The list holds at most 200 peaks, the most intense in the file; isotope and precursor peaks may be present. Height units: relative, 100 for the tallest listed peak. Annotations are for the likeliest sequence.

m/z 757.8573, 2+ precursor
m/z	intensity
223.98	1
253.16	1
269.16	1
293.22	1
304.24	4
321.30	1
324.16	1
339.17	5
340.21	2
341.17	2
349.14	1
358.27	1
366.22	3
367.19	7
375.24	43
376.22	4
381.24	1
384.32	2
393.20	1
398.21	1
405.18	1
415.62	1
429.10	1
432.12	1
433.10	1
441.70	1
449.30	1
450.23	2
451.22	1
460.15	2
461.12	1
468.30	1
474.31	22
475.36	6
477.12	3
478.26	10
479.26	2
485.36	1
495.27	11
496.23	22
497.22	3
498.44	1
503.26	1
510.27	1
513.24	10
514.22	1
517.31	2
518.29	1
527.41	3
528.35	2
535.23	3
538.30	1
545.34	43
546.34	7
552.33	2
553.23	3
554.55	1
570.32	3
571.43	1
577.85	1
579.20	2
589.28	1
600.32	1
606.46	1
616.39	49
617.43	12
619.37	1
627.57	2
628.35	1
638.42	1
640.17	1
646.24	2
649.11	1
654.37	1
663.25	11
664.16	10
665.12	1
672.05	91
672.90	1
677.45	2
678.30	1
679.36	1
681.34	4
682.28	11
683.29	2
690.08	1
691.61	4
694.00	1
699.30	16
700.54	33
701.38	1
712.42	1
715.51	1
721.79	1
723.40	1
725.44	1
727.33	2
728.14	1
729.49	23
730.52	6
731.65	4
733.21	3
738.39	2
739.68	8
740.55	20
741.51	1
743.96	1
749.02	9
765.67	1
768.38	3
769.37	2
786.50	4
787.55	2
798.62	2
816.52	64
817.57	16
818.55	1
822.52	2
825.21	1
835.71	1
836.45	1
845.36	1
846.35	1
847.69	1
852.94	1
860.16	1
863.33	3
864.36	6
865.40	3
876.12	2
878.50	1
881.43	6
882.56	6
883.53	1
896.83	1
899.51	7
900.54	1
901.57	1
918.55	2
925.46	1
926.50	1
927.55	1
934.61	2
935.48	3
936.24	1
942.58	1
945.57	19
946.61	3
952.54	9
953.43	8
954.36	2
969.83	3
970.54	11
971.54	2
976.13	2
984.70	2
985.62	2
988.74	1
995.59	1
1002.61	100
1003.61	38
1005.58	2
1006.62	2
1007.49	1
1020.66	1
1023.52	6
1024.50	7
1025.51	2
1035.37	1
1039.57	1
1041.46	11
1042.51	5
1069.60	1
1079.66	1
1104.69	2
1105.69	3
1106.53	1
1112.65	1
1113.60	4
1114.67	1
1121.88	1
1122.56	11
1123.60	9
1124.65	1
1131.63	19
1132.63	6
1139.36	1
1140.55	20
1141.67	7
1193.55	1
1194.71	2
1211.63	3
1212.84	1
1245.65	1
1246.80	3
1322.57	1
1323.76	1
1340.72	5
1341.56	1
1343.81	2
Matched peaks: 304.24 = y2; 375.24 = y3; 474.31 = y4; 545.34 = y5; 616.39 = y6; 729.49 = y7; 816.52 = y8; 945.57 = y9; 1002.61 = y10; 1131.63 = y11; 672.05 = y13^2+; 700.54 = y14^2+; 513.24 = b5; 570.32 = b6; 699.30 = b7; 899.51 = b9; 970.54 = b10; 1041.46 = b11; 1140.55 = b12; 1211.63 = b13; 1340.72 = b14; 527.41 = y5-H2O; 1113.60 = y11-H2O; 366.22 = b4-H2O; 367.19 = b4-NH3; 495.27 = b5-H2O; 496.23 = b5-NH3; 552.33 = b6-H2O; 553.23 = b6-NH3; 681.34 = b7-H2O; 682.28 = b7-NH3; 768.38 = b8-H2O; 881.43 = b9-H2O; 952.54 = b10-H2O; 1023.52 = b11-H2O; 1024.50 = b11-NH3; 1122.56 = b12-H2O; 749.02 = prec-H2O^2+; 376.22 = y3 M+1; 475.36 = y4 M+1; 497.22 = b5-NH3 M+1; 514.22 = b5 M+1; 546.34 = y5 M+1; 571.43 = b6 M+1; 617.43 = y6 M+1; 683.29 = b7-NH3 M+1; 730.52 = y7 M+1; 769.37 = b8-H2O M+1; 817.57 = y8 M+1; 900.54 = b9 M+1; 946.61 = y9 M+1; 971.54 = b10 M+1; 1003.61 = y10 M+1; 1025.51 = b11-NH3 M+1; 1042.51 = b11 M+1; 1114.67 = y11-H2O M+1; 1123.60 = b12-H2O M+1; 1132.63 = y11 M+1; 1141.67 = b12 M+1; 1341.56 = b14 M+1
Match: N[Deamidated]GPNEGESLAAVAER (85%); alternatively NGPN[Deamidated]EGESLAAVAER (15%)
Localization is not certain.
Molecular formula: C61H99N19O26 | Calculated mass: 1513.7009 Da | Mass error: -0.5 ppm | Protein: Phosphoglycerate kinase (pgk, A0A1M6EF15) | Position in protein: 67-81 | Taxon: Butyrivibrio fibrisolvens | Residues the ladder does not order: P3-N4

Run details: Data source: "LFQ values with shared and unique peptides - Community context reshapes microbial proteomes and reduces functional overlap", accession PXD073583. Conditions of this sample: medium: YCFA medium. Protease: trypsin. Method used for fragmentation: CID. MS2 resolution: low (0.5 m/z tolerance).